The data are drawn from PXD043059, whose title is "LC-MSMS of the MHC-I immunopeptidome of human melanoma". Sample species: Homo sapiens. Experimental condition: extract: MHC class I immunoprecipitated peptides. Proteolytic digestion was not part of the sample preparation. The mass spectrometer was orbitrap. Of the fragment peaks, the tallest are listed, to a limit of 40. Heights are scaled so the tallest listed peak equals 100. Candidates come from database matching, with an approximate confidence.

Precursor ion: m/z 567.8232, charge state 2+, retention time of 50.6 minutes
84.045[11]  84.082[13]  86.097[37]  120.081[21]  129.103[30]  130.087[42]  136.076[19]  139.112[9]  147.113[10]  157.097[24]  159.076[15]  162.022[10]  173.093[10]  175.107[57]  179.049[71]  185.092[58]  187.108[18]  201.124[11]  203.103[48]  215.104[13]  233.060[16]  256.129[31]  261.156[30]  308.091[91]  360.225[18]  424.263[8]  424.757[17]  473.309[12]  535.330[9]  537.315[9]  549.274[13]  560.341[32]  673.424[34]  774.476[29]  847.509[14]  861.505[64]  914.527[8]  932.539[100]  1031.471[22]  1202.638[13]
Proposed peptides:
1. TTASTLSLVNK [almost certain, 99%]
Modifications: none | Monoisotopic mass: 1133.6292 Da | Error: +2.3 ppm | Matched intensity: 63% | Backbone bonds with an ion: 9 of 10 | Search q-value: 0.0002 | Source protein: Protein SON (SON, P18583) | Protein positions: 1615-1625 | Taxon: Homo sapiens | Neutral mass: 1133.632 Da | Order taken from the database: none
Explained peaks: 84.08 immonium K-NH3; 86.10 immonium L/I; 129.10 y1-H2O; 130.09 y1-NH3; 147.11 y1; 159.08 AS internal; 173.09 TA internal; 175.11 a2; 185.09 b2-H2O; 201.12 LS internal; 203.10 b2; 256.13 b3-H2O; 261.16 y2; 360.23 y3; 473.31 y4; 560.34 y5; 673.42 y6; 774.48 y7; 861.51 y8; 914.53 y9-H2O; 932.54 y9